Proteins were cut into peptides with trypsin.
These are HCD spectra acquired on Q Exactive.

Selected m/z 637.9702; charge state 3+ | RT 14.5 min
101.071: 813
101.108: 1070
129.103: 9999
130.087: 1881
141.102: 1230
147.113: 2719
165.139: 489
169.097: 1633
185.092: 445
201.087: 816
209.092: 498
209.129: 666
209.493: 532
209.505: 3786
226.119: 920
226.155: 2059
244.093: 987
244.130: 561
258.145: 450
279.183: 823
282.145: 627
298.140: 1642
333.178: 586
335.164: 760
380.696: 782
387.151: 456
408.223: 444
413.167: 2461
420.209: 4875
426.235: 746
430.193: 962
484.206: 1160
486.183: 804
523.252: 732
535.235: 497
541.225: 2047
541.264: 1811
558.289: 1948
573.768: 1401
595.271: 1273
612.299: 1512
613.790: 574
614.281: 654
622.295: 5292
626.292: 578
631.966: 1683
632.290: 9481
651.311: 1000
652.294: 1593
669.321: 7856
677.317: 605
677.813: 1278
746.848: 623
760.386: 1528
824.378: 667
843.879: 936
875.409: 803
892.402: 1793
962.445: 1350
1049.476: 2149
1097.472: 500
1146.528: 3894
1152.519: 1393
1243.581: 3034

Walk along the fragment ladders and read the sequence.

Precursor m/z 637.9702 at 3+ works out to 1910.889 Da neutral mass.

Start at 19.018 (water plus a proton) and follow the y series from the C-terminus:
y1 147.113: +128.095 = K
y ion 333.178: +186.065 = a gap that fits W, or A + D, or E + G (order open)
y ion 420.209: +87.031 = S
y ion 535.235: +115.026 = D
y ion 632.290: +97.055 = P
y ion 760.386: +128.096 = K
y ion 875.409: +115.023 = D
y ion 962.445: +87.036 = S
y ion 1049.476: +87.031 = S
y ion 1146.528: +97.052 = P
y ion 1243.581: +97.053 = P
Difference between MH+ and the last y ion: 668.32 = a stretch of undetermined residues

b series (read from the N-terminus; start 1.007, a proton):
b2 226.155: +225.148 = a gap that fits K + P (order open)
b4 426.235: +200.080 = a gap that fits A + E (order open)
b5 541.264: +115.029 = D
b6 669.321: +128.057 = Q
b ion 1152.519: +483.198 = a stretch of undetermined residues

Sequence with mass gaps: [gap 225.148][gap 200.080]DQPPSSDKPDS[gap 186.065]K.

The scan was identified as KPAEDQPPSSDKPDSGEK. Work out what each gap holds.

- KP: calculated 225.148, observed 225.148
- AE: calculated 200.080, observed 200.080
- GE: calculated 186.064, observed 186.065
Its calculated mass is 1910.886 Da, and the precursor gives 1910.889.

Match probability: 99%
Assigned peaks:
immonium Q	101.07
a1	101.11
y1-H2O	129.10
y1-NH3	130.09
internal PA-CO	141.10
y1	147.11
internal PA	169.10
internal PS	185.09
internal AE	201.09
b2-NH3	209.13
internal QP	226.12
b2	226.16
internal DQ	244.09
internal DK	244.13
y2-H2O	258.15
b3-H2O	279.18
internal PPS	282.15
internal PAE	298.14
y3	333.18
b6++	335.16
y7++	380.70
internal PSSD	387.15
b4-H2O	408.22
internal PAED	413.17
y4	420.21
b4	426.24
internal PPSSD	484.21
internal PDSGE	486.18
b5-H2O	523.25
y5	535.24
internal PAEDQ	541.23
b5	541.26
y11++	573.77
y17+++	595.27
internal PPSSDK	612.30
y6-H2O	614.28
y12++	622.30
precursor-H2O+++	631.97
y6	632.29
b6-H2O	651.31
b6-NH3	652.29
b6	669.32
y13-H2O++	677.32
y13-NH3++	677.81
b14++	746.85
y7	760.39
y16++	843.88
y8	875.41
y17++	892.40
y9	962.45
y10	1049.48
y11	1146.53
b11	1152.52
y12	1243.58